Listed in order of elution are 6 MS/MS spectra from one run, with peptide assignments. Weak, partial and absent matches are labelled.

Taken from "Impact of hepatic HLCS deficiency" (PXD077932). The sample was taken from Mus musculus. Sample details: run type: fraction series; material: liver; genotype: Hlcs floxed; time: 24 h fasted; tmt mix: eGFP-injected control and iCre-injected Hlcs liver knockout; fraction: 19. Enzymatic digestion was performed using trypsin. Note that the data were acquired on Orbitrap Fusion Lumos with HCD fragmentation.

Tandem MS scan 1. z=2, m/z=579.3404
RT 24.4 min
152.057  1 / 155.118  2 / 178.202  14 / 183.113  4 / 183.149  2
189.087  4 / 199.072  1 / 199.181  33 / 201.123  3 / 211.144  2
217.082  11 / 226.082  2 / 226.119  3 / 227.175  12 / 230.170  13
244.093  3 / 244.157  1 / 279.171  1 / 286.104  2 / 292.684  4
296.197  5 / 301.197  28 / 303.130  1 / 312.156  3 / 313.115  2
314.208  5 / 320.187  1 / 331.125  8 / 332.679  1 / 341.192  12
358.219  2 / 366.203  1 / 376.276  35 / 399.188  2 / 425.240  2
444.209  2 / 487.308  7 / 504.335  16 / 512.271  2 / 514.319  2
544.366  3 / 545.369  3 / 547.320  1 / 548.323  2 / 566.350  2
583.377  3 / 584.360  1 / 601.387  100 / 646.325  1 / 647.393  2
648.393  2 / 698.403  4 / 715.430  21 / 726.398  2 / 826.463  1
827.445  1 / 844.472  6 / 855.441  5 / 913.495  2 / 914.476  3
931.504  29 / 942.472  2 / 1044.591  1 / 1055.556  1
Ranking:
1. IISENPQK[+229.1629] (confidence 99%)
Protein match: Malonate--CoA ligase ACSF3, mitochondrial (Acsf3, Q3URE1)
Identified fragments:
152.057  1 [unassigned] / 155.118  2 [unassigned] / 178.202  14 [unassigned] / 183.113  4 [internal IS-H2O] / 183.149  2 [unassigned]
189.087  4 [internal SE-CO] / 199.072  1 [internal SE-H2O] / 199.181  33 [a2] / 201.123  3 [internal IS] / 211.144  2 [unassigned]
217.082  11 [internal SE] / 226.082  2 [internal EN-H2O] / 226.119  3 [internal PQ] / 227.175  12 [b2] / 230.170  13 [whole tag]
244.093  3 [internal EN] / 244.157  1 [unassigned] / 279.171  1 [unassigned] / 286.104  2 [unassigned] / 292.684  4 [unassigned]
296.197  5 [b3-H2O] / 301.197  28 [unassigned] / 303.130  1 [unassigned] / 312.156  3 [unassigned] / 313.115  2 [internal SEN-H2O]
314.208  5 [b3] / 320.187  1 [unassigned] / 331.125  8 [internal SEN] / 332.679  1 [unassigned] / 341.192  12 [unassigned]
358.219  2 [y4++] / 366.203  1 [unassigned] / 376.276  35 [y1] / 399.188  2 [unassigned] / 425.240  2 [b4-H2O]
444.209  2 [internal ISEN] / 487.308  7 [y2-NH3] / 504.335  16 [y2] / 512.271  2 [unassigned] / 514.319  2 [unassigned]
544.366  3 [unassigned] / 545.369  3 [unassigned] / 547.320  1 [unassigned] / 548.323  2 [unassigned] / 566.350  2 [unassigned]
583.377  3 [y3-H2O] / 584.360  1 [y3-NH3] / 601.387  100 [y3] / 646.325  1 [unassigned] / 647.393  2 [unassigned]
648.393  2 [unassigned] / 698.403  4 [y4-NH3] / 715.430  21 [y4] / 726.398  2 [unassigned] / 826.463  1 [y5-H2O]
827.445  1 [y5-NH3] / 844.472  6 [y5] / 855.441  5 [unassigned] / 913.495  2 [y6-H2O] / 914.476  3 [y6-NH3]
931.504  29 [y6] / 942.472  2 [unassigned] / 1044.591  1 [y7] / 1055.556  1 [unassigned]

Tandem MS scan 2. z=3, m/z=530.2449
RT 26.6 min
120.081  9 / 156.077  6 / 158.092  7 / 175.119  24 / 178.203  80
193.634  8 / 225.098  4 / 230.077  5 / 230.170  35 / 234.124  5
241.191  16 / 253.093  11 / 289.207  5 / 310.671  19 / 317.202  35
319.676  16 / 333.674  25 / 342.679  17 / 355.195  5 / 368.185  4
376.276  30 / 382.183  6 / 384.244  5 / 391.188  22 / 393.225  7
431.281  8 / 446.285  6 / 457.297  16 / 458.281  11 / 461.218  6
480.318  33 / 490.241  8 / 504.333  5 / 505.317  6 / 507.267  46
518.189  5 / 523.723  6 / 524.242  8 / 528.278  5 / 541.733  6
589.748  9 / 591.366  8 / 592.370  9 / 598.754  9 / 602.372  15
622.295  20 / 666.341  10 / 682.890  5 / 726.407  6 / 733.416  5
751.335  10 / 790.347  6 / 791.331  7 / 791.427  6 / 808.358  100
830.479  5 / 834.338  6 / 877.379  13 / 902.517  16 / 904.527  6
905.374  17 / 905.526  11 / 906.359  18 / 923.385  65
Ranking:
1. [+229.1629]-SPDHN[+0.9840]GEDNFAR (confidence 99%)
Protein match: Tyrosine-protein phosphatase non-receptor type 12 (Ptpn12, P35831)
Identified fragments:
120.081  9 [imm. F] / 156.077  6 [unassigned] / 158.092  7 [y1-NH3] / 175.119  24 [y1] / 178.203  80 [unassigned]
193.634  8 [unassigned] / 225.098  4 [internal DH-CO] / 230.077  5 [internal DN] / 230.170  35 [whole tag] / 234.124  5 [unassigned]
241.191  16 [unassigned] / 253.093  11 [internal DH] / 289.207  5 [a1] / 310.671  19 [unassigned] / 317.202  35 [b1]
319.676  16 [unassigned] / 333.674  25 [b4++] / 342.679  17 [unassigned] / 355.195  5 [unassigned] / 368.185  4 [unassigned]
376.276  30 [unassigned] / 382.183  6 [b5-H2O++] / 384.244  5 [unassigned] / 391.188  22 [b5++] / 393.225  7 [y3]
431.281  8 [unassigned] / 446.285  6 [unassigned] / 457.297  16 [unassigned] / 458.281  11 [unassigned] / 461.218  6 [unassigned]
480.318  33 [unassigned] / 490.241  8 [y4-NH3] / 504.333  5 [unassigned] / 505.317  6 [unassigned] / 507.267  46 [y4]
518.189  5 [unassigned] / 523.723  6 [unassigned] / 524.242  8 [p-H2O+++] / 528.278  5 [unassigned] / 541.733  6 [b8++]
589.748  9 [b9-H2O++] / 591.366  8 [unassigned] / 592.370  9 [unassigned] / 598.754  9 [b9++] / 602.372  15 [unassigned]
622.295  20 [y5] / 666.341  10 [b4] / 682.890  5 [unassigned] / 726.407  6 [unassigned] / 733.416  5 [unassigned]
751.335  10 [y6] / 790.347  6 [y7-H2O] / 791.331  7 [y7-NH3] / 791.427  6 [unassigned] / 808.358  100 [y7]
830.479  5 [unassigned] / 834.338  6 [unassigned] / 877.379  13 [unassigned] / 902.517  16 [unassigned] / 904.527  6 [unassigned]
905.374  17 [y8-H2O] / 905.526  11 [unassigned] / 906.359  18 [y8-NH3] / 923.385  65 [y8]

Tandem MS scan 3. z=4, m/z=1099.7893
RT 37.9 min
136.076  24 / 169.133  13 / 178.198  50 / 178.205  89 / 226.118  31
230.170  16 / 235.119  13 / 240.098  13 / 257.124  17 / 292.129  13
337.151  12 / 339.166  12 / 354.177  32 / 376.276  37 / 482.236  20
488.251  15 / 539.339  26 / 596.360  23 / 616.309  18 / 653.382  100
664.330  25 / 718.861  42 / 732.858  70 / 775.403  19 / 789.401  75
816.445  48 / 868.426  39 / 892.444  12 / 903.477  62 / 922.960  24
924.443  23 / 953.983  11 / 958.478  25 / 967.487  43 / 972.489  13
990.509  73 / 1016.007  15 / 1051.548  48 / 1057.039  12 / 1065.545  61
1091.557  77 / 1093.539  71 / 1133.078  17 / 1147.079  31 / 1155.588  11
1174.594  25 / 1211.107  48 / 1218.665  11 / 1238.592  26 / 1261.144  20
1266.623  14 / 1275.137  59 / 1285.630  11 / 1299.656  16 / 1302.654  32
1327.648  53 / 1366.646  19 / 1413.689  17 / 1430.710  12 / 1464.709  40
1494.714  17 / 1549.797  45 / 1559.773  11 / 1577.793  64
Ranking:
1. RPTEQQQPQPHHIPTSAPVYQQPQQQQM[+15.9949]TSSYGGYK[+229.1629] (confidence 98%)
Protein match: LIM and SH3 domain protein 1 (Lasp1, Q61792)
Identified fragments:
136.076  24 [imm. Y] / 169.133  13 [unassigned] / 178.198  50 [unassigned] / 178.205  89 [unassigned] / 226.118  31 [internal QP]
230.170  16 [whole tag] / 235.119  13 [internal PH] / 240.098  13 [unassigned] / 257.124  17 [internal QQ] / 292.129  13 [internal YQ]
337.151  12 [unassigned] / 339.166  12 [unassigned] / 354.177  32 [internal QQP] / 376.276  37 [y1] / 482.236  20 [internal QQQP]
488.251  15 [internal PVYQ] / 539.339  26 [y2] / 596.360  23 [y3] / 616.309  18 [internal PVYQQ] / 653.382  100 [y4]
664.330  25 [b11++] / 718.861  42 [unassigned] / 732.858  70 [b12++] / 775.403  19 [unassigned] / 789.401  75 [b13++]
816.445  48 [y5] / 868.426  39 [b7] / 892.444  12 [y14-CH4SO++] / 903.477  62 [y6] / 922.960  24 [b16-H2O++]
924.443  23 [y14++] / 953.983  11 [unassigned] / 958.478  25 [b17-H2O++] / 967.487  43 [b17++] / 972.489  13 [unassigned]
990.509  73 [y7] / 1016.007  15 [b18++] / 1051.548  48 [unassigned] / 1057.039  12 [b19-NH3++] / 1065.545  61 [b19++]
1091.557  77 [y8] / 1093.539  71 [b9] / 1133.078  17 [unassigned] / 1147.079  31 [b20++] / 1155.588  11 [unassigned]
1174.594  25 [y9-CH4SO] / 1211.107  48 [b21++] / 1218.665  11 [unassigned] / 1238.592  26 [y9] / 1261.144  20 [unassigned]
1266.623  14 [b22-NH3++] / 1275.137  59 [b22++] / 1285.630  11 [unassigned] / 1299.656  16 [a11] / 1302.654  32 [y10-CH4SO]
1327.648  53 [b11] / 1366.646  19 [y10] / 1413.689  17 [unassigned] / 1430.710  12 [y11-CH4SO] / 1464.709  40 [b12]
1494.714  17 [y11] / 1549.797  45 [a13] / 1559.773  11 [b13-H2O] / 1577.793  64 [b13]

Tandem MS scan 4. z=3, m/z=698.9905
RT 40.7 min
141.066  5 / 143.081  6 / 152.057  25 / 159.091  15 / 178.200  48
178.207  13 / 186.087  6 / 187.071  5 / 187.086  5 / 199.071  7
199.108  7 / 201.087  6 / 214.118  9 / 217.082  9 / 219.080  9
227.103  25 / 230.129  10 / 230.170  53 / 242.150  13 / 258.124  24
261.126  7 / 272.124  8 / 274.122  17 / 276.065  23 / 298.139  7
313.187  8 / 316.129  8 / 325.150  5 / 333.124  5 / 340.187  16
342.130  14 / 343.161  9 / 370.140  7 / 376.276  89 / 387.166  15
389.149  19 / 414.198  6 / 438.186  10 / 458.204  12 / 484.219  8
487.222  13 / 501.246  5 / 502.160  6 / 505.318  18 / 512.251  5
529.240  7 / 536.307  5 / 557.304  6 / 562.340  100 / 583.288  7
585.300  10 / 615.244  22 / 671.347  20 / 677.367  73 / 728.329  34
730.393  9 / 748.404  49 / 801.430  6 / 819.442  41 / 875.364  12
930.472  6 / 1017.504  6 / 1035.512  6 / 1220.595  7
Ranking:
1. LC[+57.0215]DPEIM[+15.9949]ANSEAADGEK[+229.1629] (confidence 99%)
Protein match: GRIP and coiled-coil domain-containing protein 1 (Gcc1, Q9D4H2)
Identified fragments:
141.066  5 [unassigned] / 143.081  6 [internal AA] / 152.057  25 [unassigned] / 159.091  15 [unassigned] / 178.200  48 [unassigned]
178.207  13 [unassigned] / 186.087  6 [internal AN] / 187.071  5 [internal AD] / 187.086  5 [unassigned] / 199.071  7 [internal SE-H2O]
199.108  7 [internal PE-CO] / 201.087  6 [internal EA] / 214.118  9 [unassigned] / 217.082  9 [internal SE] / 219.080  9 [internal M[+15.9949]A]
227.103  25 [internal PE] / 230.129  10 [unassigned] / 230.170  53 [whole tag] / 242.150  13 [unassigned] / 258.124  24 [unassigned]
261.126  7 [internal IM[+15.9949]] / 272.124  8 [internal EAA] / 274.122  17 [b2] / 276.065  23 [internal C[+57.0215]D] / 298.139  7 [unassigned]
313.187  8 [unassigned] / 316.129  8 [unassigned] / 325.150  5 [unassigned] / 333.124  5 [internal M[+15.9949]AN] / 340.187  16 [internal PEI]
342.130  14 [internal DPE] / 343.161  9 [unassigned] / 370.140  7 [unassigned] / 376.276  89 [y1] / 387.166  15 [unassigned]
389.149  19 [b3] / 414.198  6 [unassigned] / 438.186  10 [unassigned] / 458.204  12 [unassigned] / 484.219  8 [unassigned]
487.222  13 [internal PEIM[+15.9949]] / 501.246  5 [unassigned] / 502.160  6 [internal C[+57.0215]DPE] / 505.318  18 [y2] / 512.251  5 [unassigned]
529.240  7 [unassigned] / 536.307  5 [unassigned] / 557.304  6 [unassigned] / 562.340  100 [y3] / 583.288  7 [unassigned]
585.300  10 [unassigned] / 615.244  22 [b5] / 671.347  20 [unassigned] / 677.367  73 [y4] / 728.329  34 [b6]
730.393  9 [y5-H2O] / 748.404  49 [y5] / 801.430  6 [y6-H2O] / 819.442  41 [y6] / 875.364  12 [b7]
930.472  6 [y7-H2O] / 1017.504  6 [y8-H2O] / 1035.512  6 [y8] / 1220.595  7 [y10]

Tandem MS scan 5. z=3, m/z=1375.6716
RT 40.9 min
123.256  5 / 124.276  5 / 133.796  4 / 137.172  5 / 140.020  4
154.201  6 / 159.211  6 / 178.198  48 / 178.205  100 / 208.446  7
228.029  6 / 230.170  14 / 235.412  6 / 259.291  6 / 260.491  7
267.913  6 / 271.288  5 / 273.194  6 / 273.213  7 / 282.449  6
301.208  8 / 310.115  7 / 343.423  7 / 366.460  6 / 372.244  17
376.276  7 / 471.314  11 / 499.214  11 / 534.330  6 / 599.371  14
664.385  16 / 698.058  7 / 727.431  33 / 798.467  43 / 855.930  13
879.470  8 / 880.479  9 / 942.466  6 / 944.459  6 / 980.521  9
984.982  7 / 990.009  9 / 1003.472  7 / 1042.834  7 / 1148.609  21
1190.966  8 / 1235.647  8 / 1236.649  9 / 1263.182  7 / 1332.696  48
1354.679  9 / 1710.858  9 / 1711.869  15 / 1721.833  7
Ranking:
1. [+229.1629]-AAVQQAPDESQM[+15.9949]AQTPDGTQLPSGHPSPATSQGSGSK[+229.1629] via the M+2 peak (confidence 55%)
2. [+229.1629]-AAVQQAPDESQM[+15.9949]AQ[+0.9840]TPDGTQLPSGHPSPATSQGSGSK[+229.1629] via the M+1 peak (confidence 15%)
3. [+229.1629]-AAVQQAPDESQM[+15.9949]AQTPDGTQ[+0.9840]LPSGHPSPATSQGSGSK[+229.1629] via the M+1 peak (confidence 15%)
Either deamidation, or the instrument picked a heavier isotope.
Protein match: 5-aminolevulinate synthase, non-specific, mitochondrial (Alas1, Q8VC19)
Identified fragments, assuming the first:
123.256  5 [unassigned] / 124.276  5 [unassigned] / 133.796  4 [unassigned] / 137.172  5 [unassigned] / 140.020  4 [unassigned]
154.201  6 [unassigned] / 159.211  6 [unassigned] / 178.198  48 [unassigned] / 178.205  100 [unassigned] / 208.446  7 [unassigned]
228.029  6 [unassigned] / 230.170  14 [whole tag] / 235.412  6 [unassigned] / 259.291  6 [unassigned] / 260.491  7 [unassigned]
267.913  6 [unassigned] / 271.288  5 [unassigned] / 273.194  6 [unassigned] / 273.213  7 [a1] / 282.449  6 [unassigned]
301.208  8 [b1] / 310.115  7 [unassigned] / 343.423  7 [unassigned] / 366.460  6 [unassigned] / 372.244  17 [b2]
376.276  7 [y1] / 471.314  11 [b3] / 499.214  11 [internal PDGTQ] / 534.330  6 [unassigned] / 599.371  14 [b4]
664.385  16 [y5] / 698.058  7 [unassigned] / 727.431  33 [b5] / 798.467  43 [b6] / 855.930  13 [y16++]
879.470  8 [y7] / 880.479  9 [y7 M+1] / 942.466  6 [unassigned] / 944.459  6 [unassigned] / 980.521  9 [y8]
984.982  7 [unassigned] / 990.009  9 [unassigned] / 1003.472  7 [unassigned] / 1042.834  7 [unassigned] / 1148.609  21 [y10]
1190.966  8 [unassigned] / 1235.647  8 [y11] / 1236.649  9 [y11 M+1] / 1263.182  7 [unassigned] / 1332.696  48 [y12]
1354.679  9 [b11] / 1710.858  9 [y16] / 1711.869  15 [y16 M+1] / 1721.833  7 [unassigned]

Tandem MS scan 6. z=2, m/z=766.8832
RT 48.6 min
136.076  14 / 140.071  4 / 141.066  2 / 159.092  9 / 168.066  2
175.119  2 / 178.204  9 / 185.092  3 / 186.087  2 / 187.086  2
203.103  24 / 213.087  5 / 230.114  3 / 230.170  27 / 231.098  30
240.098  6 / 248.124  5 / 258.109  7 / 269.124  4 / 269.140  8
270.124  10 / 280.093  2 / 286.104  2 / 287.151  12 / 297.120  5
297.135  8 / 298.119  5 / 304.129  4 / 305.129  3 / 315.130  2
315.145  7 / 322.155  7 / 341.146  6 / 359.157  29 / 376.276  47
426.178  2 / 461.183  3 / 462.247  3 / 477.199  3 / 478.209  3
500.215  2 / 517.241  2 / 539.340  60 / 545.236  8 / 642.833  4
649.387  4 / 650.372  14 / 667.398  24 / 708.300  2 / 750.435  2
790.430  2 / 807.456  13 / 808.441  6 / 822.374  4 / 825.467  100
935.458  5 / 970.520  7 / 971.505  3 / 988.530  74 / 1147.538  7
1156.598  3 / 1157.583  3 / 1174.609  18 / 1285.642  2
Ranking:
1. TEQWYGTQYK[+229.1629] (confidence 99%)
Protein match: Insulin-degrading enzyme (Ide, Q9JHR7)
Identified fragments:
136.076  14 [imm. Y] / 140.071  4 [unassigned] / 141.066  2 [unassigned] / 159.092  9 [imm. W] / 168.066  2 [unassigned]
175.119  2 [unassigned] / 178.204  9 [unassigned] / 185.092  3 [unassigned] / 186.087  2 [unassigned] / 187.086  2 [unassigned]
203.103  24 [a2] / 213.087  5 [b2-H2O] / 230.114  3 [internal TQ] / 230.170  27 [whole tag] / 231.098  30 [b2]
240.098  6 [internal EQ-H2O] / 248.124  5 [unassigned] / 258.109  7 [internal EQ] / 269.124  4 [unassigned] / 269.140  8 [unassigned]
270.124  10 [unassigned] / 280.093  2 [unassigned] / 286.104  2 [unassigned] / 287.151  12 [internal QW-CO] / 297.120  5 [unassigned]
297.135  8 [unassigned] / 298.119  5 [unassigned] / 304.129  4 [unassigned] / 305.129  3 [unassigned] / 315.130  2 [unassigned]
315.145  7 [internal QW] / 322.155  7 [unassigned] / 341.146  6 [b3-H2O] / 359.157  29 [b3] / 376.276  47 [y1]
426.178  2 [unassigned] / 461.183  3 [unassigned] / 462.247  3 [unassigned] / 477.199  3 [unassigned] / 478.209  3 [internal QWY]
500.215  2 [unassigned] / 517.241  2 [a4] / 539.340  60 [y2] / 545.236  8 [b4] / 642.833  4 [y8-H2O++]
649.387  4 [y3-H2O] / 650.372  14 [y3-NH3] / 667.398  24 [y3] / 708.300  2 [b5] / 750.435  2 [y4-H2O]
790.430  2 [unassigned] / 807.456  13 [y5-H2O] / 808.441  6 [y5-NH3] / 822.374  4 [unassigned] / 825.467  100 [y5]
935.458  5 [unassigned] / 970.520  7 [y6-H2O] / 971.505  3 [y6-NH3] / 988.530  74 [y6] / 1147.538  7 [unassigned]
1156.598  3 [y7-H2O] / 1157.583  3 [y7-NH3] / 1174.609  18 [y7] / 1285.642  2 [y8-NH3]